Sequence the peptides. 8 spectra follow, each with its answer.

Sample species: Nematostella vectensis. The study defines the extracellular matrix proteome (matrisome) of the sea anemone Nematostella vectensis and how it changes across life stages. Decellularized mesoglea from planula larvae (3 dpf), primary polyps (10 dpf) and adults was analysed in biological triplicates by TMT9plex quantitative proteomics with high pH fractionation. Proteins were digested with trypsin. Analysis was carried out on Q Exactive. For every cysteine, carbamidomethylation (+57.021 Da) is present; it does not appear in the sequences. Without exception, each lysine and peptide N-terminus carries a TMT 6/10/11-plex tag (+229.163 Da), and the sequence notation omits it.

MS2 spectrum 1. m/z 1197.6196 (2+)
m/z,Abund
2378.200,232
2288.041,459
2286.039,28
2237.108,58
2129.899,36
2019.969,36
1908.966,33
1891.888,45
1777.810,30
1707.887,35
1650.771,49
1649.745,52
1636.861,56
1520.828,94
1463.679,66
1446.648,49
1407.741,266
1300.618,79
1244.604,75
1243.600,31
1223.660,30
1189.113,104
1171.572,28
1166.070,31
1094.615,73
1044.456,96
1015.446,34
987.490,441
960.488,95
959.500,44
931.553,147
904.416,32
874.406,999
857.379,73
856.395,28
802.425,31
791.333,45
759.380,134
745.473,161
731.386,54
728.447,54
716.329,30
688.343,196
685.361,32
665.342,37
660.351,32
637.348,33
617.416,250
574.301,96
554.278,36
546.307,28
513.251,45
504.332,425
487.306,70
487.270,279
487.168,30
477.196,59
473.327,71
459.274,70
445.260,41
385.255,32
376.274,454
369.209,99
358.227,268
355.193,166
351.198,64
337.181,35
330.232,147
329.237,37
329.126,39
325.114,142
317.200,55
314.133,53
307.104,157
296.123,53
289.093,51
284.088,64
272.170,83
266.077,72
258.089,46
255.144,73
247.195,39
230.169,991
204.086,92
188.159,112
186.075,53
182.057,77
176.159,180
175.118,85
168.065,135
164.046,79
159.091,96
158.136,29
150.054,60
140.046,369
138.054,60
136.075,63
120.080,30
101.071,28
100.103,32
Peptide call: QESNADLPSEYWQIQK (99%)
From protein: Armadillo repeat-containing protein 4 (NEMVEDRAFT_v1g96973, A7RXR2)
Observed mass: 2393.225 Da
Fragment ions: 101.071 = imm(Q), 136.075 = imm(Y), 159.091 = imm(W), 230.169 = whole tag, 296.123 = PSE-H2O internal, 314.133 = PSE internal, 330.232 = a(1), 358.227 = b(1), 376.274 = y(1), 459.274 = a(2), 477.196 = PSEY internal, 487.270 = b(2), 487.306 = y(2)-NH3, 504.332 = y(2), 546.307 = a(3), 574.301 = b(3), 617.416 = y(3), 660.351 = a(4), 688.343 = b(4), 728.447 = y(4)-NH3, 731.386 = a(5), 745.473 = y(4), 759.380 = b(5), 791.333 = PSEYWQ internal, 856.395 = b(6)-H2O, 857.379 = b(6)-NH3, 874.406 = b(6), 931.553 = y(5), 959.500 = a(7), 987.490 = b(7), 1094.615 = y(6), 1171.572 = b(9), 1189.113 = p-NH3^2, 1223.660 = y(7), 1300.618 = b(10), 1407.741 = y(9), 1446.648 = b(11)-NH3, 1463.679 = b(11), 1520.828 = y(10), 1649.745 = b(12), 1777.810 = b(13), 2019.969 = y(15)-NH3

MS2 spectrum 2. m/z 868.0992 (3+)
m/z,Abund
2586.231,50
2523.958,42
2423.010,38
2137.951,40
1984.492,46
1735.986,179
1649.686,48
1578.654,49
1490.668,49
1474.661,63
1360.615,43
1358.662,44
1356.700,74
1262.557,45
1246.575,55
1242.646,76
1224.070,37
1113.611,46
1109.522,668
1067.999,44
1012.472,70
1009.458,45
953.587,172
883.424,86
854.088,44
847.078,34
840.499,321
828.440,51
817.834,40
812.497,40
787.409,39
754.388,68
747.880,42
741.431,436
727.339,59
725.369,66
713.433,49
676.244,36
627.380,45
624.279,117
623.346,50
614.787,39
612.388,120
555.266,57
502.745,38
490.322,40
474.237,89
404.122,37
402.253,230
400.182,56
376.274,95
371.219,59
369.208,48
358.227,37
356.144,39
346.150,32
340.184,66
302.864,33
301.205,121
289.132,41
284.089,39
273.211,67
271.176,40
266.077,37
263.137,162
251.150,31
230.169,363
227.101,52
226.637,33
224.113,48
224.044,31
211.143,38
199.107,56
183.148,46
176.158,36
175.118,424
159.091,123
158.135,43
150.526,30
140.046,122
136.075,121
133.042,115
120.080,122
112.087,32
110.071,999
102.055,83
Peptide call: ATPIEVLCENHPEEMATYLR (99%)
From protein: non-specific serine/threonine protein kinase (NEMVEDRAFT_v1g192152, A7SPP6)
Observed mass: 2601.276 Da
Fragment ions: 102.055 = imm(E), 110.071 = imm(H), 112.087 = imm(R-NH3), 133.042 = imm(C(cam)), 136.075 = imm(Y), 175.118 = y(1), 183.148 = PI-CO internal, 199.107 = TP internal, 211.143 = PI internal, 227.101 = PE internal, 230.169 = whole tag, 271.176 = y(2)-NH3, 273.211 = a(1), 301.205 = b(1), 340.184 = PIE internal, 356.144 = PEE internal, 402.253 = b(2), 404.122 = CEN internal, 555.266 = y(9)^2, 612.388 = b(4), 614.787 = y(10)-H2O^2, 623.346 = y(5), 713.433 = a(5), 741.431 = b(5), 754.388 = y(6), 840.499 = b(6), 883.424 = y(7), 953.587 = b(7), 1012.472 = y(8), 1067.999 = b(17)-NH3^2, 1109.522 = y(9), 1113.611 = b(8), 1242.646 = b(9), 1246.575 = y(10), 1356.700 = b(10), 1360.615 = y(11), 1649.686 = y(13)

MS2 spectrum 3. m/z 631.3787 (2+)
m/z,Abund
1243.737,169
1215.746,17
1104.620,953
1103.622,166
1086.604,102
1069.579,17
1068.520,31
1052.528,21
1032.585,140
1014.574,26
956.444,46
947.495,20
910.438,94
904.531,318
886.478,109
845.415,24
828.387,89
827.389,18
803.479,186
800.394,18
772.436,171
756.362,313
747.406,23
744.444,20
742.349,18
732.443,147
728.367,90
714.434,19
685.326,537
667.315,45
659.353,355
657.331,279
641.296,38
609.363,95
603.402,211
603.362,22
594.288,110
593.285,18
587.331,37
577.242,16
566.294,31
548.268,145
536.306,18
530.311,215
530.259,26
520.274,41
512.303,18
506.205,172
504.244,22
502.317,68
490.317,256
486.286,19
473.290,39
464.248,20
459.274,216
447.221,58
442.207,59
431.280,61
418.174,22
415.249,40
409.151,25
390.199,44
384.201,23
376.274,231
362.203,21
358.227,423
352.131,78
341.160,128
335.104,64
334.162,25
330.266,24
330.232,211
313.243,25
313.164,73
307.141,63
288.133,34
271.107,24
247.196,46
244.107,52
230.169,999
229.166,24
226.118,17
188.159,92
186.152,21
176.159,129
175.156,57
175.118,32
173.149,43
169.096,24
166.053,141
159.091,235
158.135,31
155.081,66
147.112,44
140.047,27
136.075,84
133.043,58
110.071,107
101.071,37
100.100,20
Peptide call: QTAELNK (99%)
From protein: Large ribosomal subunit protein uL13 (NEMVEDRAFT_v1g188032, A7SBZ8)
Observed mass: 1260.743 Da
Fragment ions: 101.071 = imm(Q), 230.169 = whole tag, 330.232 = a(1), 358.227 = b(1), 376.274 = y(1), 431.280 = a(2), 459.274 = b(2), 473.290 = y(2)-NH3, 490.317 = y(2), 502.317 = a(3), 512.303 = b(3)-H2O, 530.311 = b(3), 603.402 = y(3), 659.353 = b(4), 714.434 = y(4)-H2O, 732.443 = y(4), 744.444 = a(5), 772.436 = b(5), 803.479 = y(5), 886.478 = b(6), 904.531 = y(6)

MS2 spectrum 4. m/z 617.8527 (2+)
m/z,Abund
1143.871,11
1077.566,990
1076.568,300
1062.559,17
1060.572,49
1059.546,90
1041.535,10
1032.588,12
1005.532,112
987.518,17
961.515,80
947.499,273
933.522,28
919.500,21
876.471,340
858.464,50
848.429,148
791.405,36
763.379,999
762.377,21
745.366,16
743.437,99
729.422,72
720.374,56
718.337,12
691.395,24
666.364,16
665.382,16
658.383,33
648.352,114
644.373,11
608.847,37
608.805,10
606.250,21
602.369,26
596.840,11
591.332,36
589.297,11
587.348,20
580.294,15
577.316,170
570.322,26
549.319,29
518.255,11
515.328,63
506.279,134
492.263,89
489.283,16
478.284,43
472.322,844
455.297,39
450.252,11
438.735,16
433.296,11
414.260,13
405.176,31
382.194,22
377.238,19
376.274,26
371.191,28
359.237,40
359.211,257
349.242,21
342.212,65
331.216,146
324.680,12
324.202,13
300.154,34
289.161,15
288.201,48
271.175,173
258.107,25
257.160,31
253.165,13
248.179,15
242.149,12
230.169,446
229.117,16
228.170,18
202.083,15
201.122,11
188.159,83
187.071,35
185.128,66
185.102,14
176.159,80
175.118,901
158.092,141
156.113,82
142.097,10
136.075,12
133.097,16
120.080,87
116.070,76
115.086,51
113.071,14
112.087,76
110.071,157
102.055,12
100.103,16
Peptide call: FDVEAGLVR (99%)
From protein: RNA helicase (NEMVEDRAFT_v1g189778, A7SGZ9)
Observed mass: 1233.691 Da
Fragment ions: 102.055 = imm(E), 112.087 = imm(R-NH3), 120.080 = imm(F), 158.092 = y(1)-NH3, 175.118 = y(1), 230.169 = whole tag, 242.149 = AGL internal, 257.160 = y(2)-NH3, 258.107 = EAG internal, 300.154 = VEA internal, 349.242 = a(1), 371.191 = EAGL internal, 377.238 = b(1), 492.263 = b(2), 515.328 = y(5), 591.332 = b(3), 608.847 = p-H2O^2, 644.373 = y(6), 720.374 = b(4), 743.437 = y(7), 791.405 = b(5), 848.429 = b(6), 858.464 = y(8), 933.522 = a(7), 961.515 = b(7)

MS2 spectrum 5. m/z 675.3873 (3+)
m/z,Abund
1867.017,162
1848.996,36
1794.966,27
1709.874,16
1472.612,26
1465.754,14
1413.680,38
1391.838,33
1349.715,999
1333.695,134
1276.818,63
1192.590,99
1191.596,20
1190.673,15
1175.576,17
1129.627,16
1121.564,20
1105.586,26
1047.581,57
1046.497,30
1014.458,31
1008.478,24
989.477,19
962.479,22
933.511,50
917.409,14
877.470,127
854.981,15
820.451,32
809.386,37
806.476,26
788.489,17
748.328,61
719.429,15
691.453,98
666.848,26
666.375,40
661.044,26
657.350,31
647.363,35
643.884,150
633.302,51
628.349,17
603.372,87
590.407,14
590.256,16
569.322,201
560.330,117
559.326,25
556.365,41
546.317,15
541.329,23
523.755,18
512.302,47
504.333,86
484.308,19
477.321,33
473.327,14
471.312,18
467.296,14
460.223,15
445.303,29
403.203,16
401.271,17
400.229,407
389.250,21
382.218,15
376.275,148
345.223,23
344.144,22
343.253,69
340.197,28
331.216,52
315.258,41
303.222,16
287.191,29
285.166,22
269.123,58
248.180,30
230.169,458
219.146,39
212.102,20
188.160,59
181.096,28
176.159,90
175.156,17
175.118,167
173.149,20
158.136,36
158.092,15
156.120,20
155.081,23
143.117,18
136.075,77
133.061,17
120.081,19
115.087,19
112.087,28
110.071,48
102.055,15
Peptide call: SNSDDKIDTLTK (90%)
Observed mass: 2023.140 Da
Fragment ions: 230.169 = whole tag, 287.191 = y(3)-NH3^2, 376.275 = y(1), 477.321 = y(2), 590.407 = y(3), 633.302 = b(4), 691.453 = y(4), 748.328 = b(5), 806.476 = y(5), 1105.586 = b(6), 1276.818 = y(7), 1333.695 = b(8), 1391.838 = y(8)

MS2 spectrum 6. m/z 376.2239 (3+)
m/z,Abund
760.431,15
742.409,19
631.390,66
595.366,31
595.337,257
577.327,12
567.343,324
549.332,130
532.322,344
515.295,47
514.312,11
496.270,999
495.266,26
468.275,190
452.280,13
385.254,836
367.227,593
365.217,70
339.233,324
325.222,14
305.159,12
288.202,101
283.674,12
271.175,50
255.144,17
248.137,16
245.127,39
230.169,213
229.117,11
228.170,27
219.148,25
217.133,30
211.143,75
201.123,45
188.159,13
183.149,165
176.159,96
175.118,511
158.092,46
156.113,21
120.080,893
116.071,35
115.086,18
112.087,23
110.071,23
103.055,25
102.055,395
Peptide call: HEVFPIR (99%)
From protein: Uncharacterized protein (NEMVEDRAFT_v1g215413, A7SPH4)
Observed mass: 1125.650 Da
Fragment ions: 102.055 = imm(E), 110.071 = imm(H), 112.087 = imm(R-NH3), 120.080 = imm(F), 158.092 = y(1)-NH3, 175.118 = y(1), 183.149 = PI-CO internal, 201.123 = EV-CO internal, 211.143 = PI internal, 217.133 = FP-CO internal, 229.117 = EV internal, 230.169 = whole tag, 245.127 = FP internal, 271.175 = y(2)-NH3, 288.202 = y(2), 339.233 = a(1), 367.227 = b(1), 385.254 = y(3), 468.275 = a(2), 496.270 = b(2), 514.312 = y(4)-H2O, 515.295 = y(4)-NH3, 532.322 = y(4), 567.343 = a(3), 577.327 = b(3)-H2O, 595.337 = b(3), 631.390 = y(5), 742.409 = b(4), 760.431 = y(6)

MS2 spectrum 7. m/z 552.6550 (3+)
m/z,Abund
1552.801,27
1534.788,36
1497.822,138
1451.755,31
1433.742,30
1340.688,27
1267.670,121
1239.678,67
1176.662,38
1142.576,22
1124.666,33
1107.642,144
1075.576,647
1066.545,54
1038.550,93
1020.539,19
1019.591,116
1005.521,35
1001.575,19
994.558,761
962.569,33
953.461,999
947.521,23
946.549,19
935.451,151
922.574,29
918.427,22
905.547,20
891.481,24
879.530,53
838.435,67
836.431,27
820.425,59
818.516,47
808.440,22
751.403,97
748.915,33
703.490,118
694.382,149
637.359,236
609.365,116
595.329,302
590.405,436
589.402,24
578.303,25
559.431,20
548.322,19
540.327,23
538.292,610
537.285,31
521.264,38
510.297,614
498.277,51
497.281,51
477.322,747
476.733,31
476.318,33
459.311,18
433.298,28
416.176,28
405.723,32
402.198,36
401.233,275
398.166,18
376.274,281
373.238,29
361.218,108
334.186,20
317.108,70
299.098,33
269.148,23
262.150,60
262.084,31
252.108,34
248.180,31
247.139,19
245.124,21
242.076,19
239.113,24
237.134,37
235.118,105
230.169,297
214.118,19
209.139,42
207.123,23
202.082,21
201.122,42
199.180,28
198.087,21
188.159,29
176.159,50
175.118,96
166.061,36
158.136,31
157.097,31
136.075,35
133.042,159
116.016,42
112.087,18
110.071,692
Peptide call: GNHVGGSDIITK (99%)
From protein: thioredoxin-disulfide reductase (NADPH) (NEMVEDRAFT_v1g188544, A7SDH7)
Observed mass: 1654.943 Da
Fragment ions: 110.071 = imm(H), 157.097 = VG internal, 202.082 = GGS internal, 209.139 = HV-CO internal, 214.118 = VGG internal, 230.169 = whole tag, 237.134 = HV internal, 252.108 = NH internal, 317.108 = GGSD internal, 373.238 = a(2), 376.274 = y(1), 401.233 = b(2), 459.311 = y(2)-H2O, 477.322 = y(2), 510.297 = y(8)^2, 521.264 = b(3)-NH3, 538.292 = b(3), 590.405 = y(3), 609.365 = a(4), 637.359 = b(4), 694.382 = b(5), 703.490 = y(4), 751.403 = b(6), 818.516 = y(5), 820.425 = b(7)-H2O, 838.435 = b(7), 905.547 = y(6), 935.451 = b(8)-H2O, 953.461 = b(8), 962.569 = y(7), 1001.575 = y(8)-H2O, 1019.591 = y(8), 1038.550 = a(9), 1066.545 = b(9)

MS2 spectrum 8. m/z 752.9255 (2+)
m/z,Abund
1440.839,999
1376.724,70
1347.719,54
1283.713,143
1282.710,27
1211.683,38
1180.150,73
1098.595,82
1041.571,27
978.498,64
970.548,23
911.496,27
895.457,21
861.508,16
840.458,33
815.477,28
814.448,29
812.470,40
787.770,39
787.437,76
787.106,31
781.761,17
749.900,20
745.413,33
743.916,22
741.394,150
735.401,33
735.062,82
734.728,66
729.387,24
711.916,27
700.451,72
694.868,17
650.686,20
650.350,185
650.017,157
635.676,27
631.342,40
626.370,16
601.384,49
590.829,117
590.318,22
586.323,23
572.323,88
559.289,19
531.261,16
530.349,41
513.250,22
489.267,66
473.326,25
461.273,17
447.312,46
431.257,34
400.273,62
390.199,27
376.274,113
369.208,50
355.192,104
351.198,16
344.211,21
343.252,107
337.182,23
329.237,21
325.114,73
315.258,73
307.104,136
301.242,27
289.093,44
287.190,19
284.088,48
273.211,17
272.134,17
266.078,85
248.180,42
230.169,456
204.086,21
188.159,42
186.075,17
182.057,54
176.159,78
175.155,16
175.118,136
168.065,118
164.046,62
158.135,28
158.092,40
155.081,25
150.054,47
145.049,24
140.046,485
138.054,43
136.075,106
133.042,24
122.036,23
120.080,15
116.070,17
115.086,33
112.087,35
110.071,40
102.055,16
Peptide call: LGPEDVAM(+15.99)AK (90%)
From protein: Uncharacterized protein (NEMVEDRAFT_v1g239594, A7RNI5)
Observed mass: 1503.836 Da
Fragment ions: 102.055 = imm(E), 230.169 = whole tag, 315.258 = a(1), 343.252 = b(1), 376.274 = y(1), 400.273 = b(2), 447.312 = y(2), 530.349 = y(3)-CH4SO, 601.384 = y(4)-CH4SO, 626.370 = b(4), 700.451 = y(5)-CH4SO, 741.394 = b(5), 743.916 = p-H2O^2, 812.470 = a(6), 815.477 = y(6)-CH4SO, 840.458 = b(6), 911.496 = b(7), 1041.571 = y(8)-CH4SO, 1098.595 = y(9)-CH4SO